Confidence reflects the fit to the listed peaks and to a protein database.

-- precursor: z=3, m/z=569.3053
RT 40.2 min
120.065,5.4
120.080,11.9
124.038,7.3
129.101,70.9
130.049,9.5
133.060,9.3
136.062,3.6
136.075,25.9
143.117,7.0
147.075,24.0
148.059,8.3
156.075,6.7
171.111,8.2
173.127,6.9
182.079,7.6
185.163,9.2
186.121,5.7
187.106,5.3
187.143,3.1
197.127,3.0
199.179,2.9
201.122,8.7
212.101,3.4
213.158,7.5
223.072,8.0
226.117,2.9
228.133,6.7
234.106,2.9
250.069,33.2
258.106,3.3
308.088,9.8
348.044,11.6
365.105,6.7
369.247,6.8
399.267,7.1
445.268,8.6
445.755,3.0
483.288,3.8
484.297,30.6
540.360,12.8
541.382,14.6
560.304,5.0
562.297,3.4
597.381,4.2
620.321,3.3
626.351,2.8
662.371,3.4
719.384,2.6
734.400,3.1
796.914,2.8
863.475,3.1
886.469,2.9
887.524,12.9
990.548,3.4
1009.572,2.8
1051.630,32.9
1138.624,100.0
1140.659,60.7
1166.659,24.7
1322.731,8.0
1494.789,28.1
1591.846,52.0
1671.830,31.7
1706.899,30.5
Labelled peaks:
  484.297 y(5)
  597.381 y(6) +L
  1051.630 y(11)
  1166.659 y(12) +D
  1322.731 y(14) +GV
  719.384 y(15) 2+ +D
  1494.789 y(16) +G
  1591.846 y(17) +P
  212.101 b(2) +NP
Assignment: NPGDGVDPATGKLPGGRV-(-0.98)
Estimated confidence: good
Modifications: amidation on the C-terminus | Chemical formula: C72H120N24O24 | Calculated monoisotopic mass: 1704.8907 Da | Precursor error: +2.0 ppm | Backbone bonds with an ion: 8 of 17 | Taxon: Caenorhabditis elegans | Residues the ladder does not order: G5-V6, P8-K12, P14-V18

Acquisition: Biological source: Caenorhabditis elegans. Sample conditions: material: whole worms (adult hermaphrodites); time: day 2 of adulthood; medium: liquid culture with E. coli OP50; extract: methanol/water/acetic acid peptide extract, delipidated, size-excluded, C18 desalted. Digestion enzyme: none used. Acquired on Q Exactive.